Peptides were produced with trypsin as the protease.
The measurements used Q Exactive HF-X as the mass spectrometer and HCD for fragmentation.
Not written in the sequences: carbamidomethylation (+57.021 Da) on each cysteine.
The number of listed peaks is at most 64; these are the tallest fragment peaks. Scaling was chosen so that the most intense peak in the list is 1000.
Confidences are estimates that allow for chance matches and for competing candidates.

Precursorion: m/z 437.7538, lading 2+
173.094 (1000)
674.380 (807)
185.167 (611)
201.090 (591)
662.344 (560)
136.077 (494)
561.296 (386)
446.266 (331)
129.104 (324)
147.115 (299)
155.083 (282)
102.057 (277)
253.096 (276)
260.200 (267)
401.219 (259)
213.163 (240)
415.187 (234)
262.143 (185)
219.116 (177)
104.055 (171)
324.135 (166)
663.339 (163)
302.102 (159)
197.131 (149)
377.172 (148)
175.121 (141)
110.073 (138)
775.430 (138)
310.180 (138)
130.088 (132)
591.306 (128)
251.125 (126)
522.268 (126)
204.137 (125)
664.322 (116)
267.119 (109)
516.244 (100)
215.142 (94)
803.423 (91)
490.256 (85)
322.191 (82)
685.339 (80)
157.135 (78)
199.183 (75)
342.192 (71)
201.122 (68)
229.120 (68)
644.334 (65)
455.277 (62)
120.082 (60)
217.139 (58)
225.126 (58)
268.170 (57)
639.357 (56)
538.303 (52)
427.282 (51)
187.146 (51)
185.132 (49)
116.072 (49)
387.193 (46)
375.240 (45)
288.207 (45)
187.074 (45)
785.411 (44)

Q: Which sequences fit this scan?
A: VLATIDDK
ID confidence: 0.99
Competing matches: none in contention

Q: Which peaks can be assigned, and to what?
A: 147.115 = y1 | 262.143 = y2 | 377.172 = y3 | 490.256 = y4 | 591.306 = y5 | 662.344 = y6 | 775.430 = y7 | 213.163 = b2 | 129.104 = y1-H2O | 130.088 = y1-NH3 | 644.334 = y6-H2O | 185.167 = a2

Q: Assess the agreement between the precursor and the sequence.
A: The calculated m/z equals 437.7477; accordingly, the error equals +14.0 ppm.

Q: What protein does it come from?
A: Pyridoxal 5'-phosphate synthase subunit PdxT (pdxT, A0AAW8RBC9, Carnobacterium divergens), residues 150 to 157.

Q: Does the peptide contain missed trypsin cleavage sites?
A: Zero missed sites.

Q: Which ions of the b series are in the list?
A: b2.